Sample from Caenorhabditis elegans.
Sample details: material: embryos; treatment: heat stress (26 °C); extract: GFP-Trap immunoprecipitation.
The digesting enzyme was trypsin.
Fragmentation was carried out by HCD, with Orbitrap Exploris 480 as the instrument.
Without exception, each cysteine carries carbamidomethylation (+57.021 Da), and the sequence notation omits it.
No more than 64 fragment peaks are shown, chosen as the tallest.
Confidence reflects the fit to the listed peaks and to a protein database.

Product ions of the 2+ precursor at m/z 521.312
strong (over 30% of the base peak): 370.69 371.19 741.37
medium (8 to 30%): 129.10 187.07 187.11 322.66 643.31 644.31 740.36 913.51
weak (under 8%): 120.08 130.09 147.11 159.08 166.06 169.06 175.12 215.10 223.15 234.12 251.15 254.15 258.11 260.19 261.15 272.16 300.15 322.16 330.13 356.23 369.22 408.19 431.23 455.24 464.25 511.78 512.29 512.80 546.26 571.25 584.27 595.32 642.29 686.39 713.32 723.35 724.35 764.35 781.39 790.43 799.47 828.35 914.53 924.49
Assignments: y1 +R (175.12) | y6 (686.39) | y7 +L (799.47) | y8 +N (913.51) | b3 +KNL (356.23) | parent-NH3 2+ (512.80)
First choice: KNLGNQVIR [90%]
Monoisotopic mass: 1040.6091 Da
Matched intensity: 7%
Bonds covered: 4 of 8
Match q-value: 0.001
Source protein: Dynamin (dyn-1, P39055)
Taxon: Caenorhabditis elegans
Order not fixed by the main ion series: G4-I8